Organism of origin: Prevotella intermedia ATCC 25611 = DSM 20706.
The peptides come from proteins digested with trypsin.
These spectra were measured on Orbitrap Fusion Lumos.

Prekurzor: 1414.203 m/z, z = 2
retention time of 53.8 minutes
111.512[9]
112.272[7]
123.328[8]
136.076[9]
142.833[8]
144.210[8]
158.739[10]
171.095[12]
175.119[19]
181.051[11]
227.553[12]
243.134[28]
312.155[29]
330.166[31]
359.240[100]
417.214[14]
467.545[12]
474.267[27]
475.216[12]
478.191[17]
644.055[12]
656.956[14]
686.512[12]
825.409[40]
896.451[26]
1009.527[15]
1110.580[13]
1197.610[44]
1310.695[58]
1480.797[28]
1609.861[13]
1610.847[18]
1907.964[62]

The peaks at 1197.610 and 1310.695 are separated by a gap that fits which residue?
Here the gap is 113.085, a match for leucine or isoleucine (L/I) with its residue mass of 113.084.

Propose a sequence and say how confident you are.
LESIYAQDPSNEAVLSTLASTYN[Deamidated]ALR, probability 99%

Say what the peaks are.
  359.240 y3
  1907.964 y18
  1310.695 y12
  1197.610 y11
  825.409 y7
  330.166 b3
  312.155 b3-H2O
  1480.797 y14
  243.134 b2
  474.267 y4
  896.451 y8
  175.119 y1
  478.191 internal YAQD
  1009.527 y9
  1110.580 y10
  136.076 imm(Y)

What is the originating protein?
TPR domain protein (CUB97_02315, A0A0S3UIL2), residues 246 to 271; it is shared, with other genes numbering 10.

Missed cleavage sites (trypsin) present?
Missed sites: 0.

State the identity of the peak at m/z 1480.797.
At m/z 1480.797 the ion is y14, which denotes the last 14 residues (AVLSTLASTYNALR), charge 1+.

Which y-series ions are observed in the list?
y1, y3, y4, y7, y8, y9, y10, y11, y12, y14 and y18.